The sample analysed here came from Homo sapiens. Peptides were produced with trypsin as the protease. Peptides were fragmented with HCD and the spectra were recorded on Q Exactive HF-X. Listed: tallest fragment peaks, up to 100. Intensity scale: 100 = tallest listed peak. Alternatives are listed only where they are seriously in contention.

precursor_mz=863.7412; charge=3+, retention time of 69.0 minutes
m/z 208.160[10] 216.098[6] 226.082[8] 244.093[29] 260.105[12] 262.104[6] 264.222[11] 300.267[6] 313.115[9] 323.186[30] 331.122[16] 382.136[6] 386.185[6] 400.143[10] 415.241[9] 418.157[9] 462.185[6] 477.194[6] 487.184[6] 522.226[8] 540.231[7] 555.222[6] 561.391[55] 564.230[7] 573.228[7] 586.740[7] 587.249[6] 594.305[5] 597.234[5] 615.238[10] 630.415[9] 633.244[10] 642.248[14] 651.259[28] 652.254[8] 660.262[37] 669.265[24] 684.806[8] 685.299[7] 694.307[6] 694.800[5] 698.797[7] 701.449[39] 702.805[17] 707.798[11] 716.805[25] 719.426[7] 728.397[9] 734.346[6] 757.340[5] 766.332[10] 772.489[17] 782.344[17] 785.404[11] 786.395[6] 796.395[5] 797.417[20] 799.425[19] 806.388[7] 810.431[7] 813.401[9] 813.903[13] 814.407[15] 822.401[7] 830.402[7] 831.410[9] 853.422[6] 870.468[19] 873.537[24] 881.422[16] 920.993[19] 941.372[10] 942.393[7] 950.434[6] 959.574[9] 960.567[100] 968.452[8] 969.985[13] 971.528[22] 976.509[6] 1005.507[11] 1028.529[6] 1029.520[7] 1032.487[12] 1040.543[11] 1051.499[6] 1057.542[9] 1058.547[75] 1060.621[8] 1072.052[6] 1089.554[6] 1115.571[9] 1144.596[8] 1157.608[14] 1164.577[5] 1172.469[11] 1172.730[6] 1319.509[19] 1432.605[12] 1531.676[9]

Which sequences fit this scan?
SSSSSSQPEHSAM(+15.99)LVSTAAS(+79.97)PSLIK(+4.03)
Conf.: 0.99

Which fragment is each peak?
y10-H3PO4 at 960.567, y10 at 1058.547, y5 at 561.391, y7-H3PO4 at 701.449, b13 2+ at 660.262, b3-H2O at 244.093, b7 at 651.259, b14 2+ at 716.805, PEHSAM(+15.99) internal at 669.265, y9-H3PO4 at 873.537, y9 at 971.528, y8 at 870.468, b13 at 1319.509, y18-H3PO4 2+ at 920.993, y7 at 799.425, y8-H3PO4 at 772.489, b4-H2O at 331.122, y11 at 1157.608, y18 2+ at 969.985, b14 at 1432.605, y10-H2O at 1040.543, b12 at 1172.469, y2 at 264.222, b14-H2O 2+ at 707.798, b7-H2O at 633.244, b15 2+ at 766.332, y6 at 728.397, b15 at 1531.676, y6-H3PO4 at 630.415, b5-H2O at 418.157, y22-H3PO4 2+ at 1115.571, b12 2+ at 586.740, y8-NH3 at 853.422, y21-H3PO4 2+ at 1072.052, y20-H3PO4 2+ at 1028.529, SQ internal at 216.098, y12-H3PO4 at 1172.730, b3 at 262.104, y22 2+ at 1164.577, b15-H2O 2+ at 757.340

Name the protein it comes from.
Lamina-associated polypeptide 2, isoform alpha (TMPO, P42166), residues 291 to 315.

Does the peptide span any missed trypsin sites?
None.

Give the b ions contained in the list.
b3, b7, b12, b13, b14 and b15.

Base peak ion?
m/z 960.567 = y10-H3PO4; the last 10 residues (STAASPSLIK), charge 1+ after loss of phosphoric acid.